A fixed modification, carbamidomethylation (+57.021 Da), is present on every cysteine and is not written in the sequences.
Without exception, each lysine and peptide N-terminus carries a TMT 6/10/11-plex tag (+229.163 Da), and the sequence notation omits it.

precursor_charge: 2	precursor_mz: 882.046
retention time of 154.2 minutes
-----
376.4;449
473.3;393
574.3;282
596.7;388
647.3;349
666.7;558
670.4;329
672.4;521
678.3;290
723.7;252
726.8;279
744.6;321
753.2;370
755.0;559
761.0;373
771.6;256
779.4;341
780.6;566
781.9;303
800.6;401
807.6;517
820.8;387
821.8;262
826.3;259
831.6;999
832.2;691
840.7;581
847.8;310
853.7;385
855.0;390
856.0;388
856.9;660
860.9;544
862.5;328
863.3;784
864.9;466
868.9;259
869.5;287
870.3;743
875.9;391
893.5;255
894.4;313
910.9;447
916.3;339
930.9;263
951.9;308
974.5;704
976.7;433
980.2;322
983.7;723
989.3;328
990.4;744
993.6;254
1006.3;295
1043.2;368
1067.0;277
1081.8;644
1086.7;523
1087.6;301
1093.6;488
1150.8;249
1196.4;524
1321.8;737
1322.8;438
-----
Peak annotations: 376.4 = y1 +K | 780.6 = y4 +WAF | 893.5 = y5 +I | 1093.6 = y7 +SI | 1321.8 = y9 +LD | 670.4 = b4 | 983.7 = b7 +SII | 1322.8 = y9 iso1
Peptide call: LVLDSIIWAFK (0.90)
PTMs: only the fixed ones
Molecular formula: C81[13C]8H141N15[15N]2O19
Share of listed intensity explained: 14%
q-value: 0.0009
Order not shown by the fragments: L1-V2, L3-D4, S5-I6, W8-F10

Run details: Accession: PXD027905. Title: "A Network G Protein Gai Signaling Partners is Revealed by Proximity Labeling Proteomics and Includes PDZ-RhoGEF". Organism(s): Homo sapiens. Proteolytic enzyme: trypsin. Fragmentation by CID; spectra measured on Orbitrap Fusion. Fragment m/z values are accurate only to about 0.5.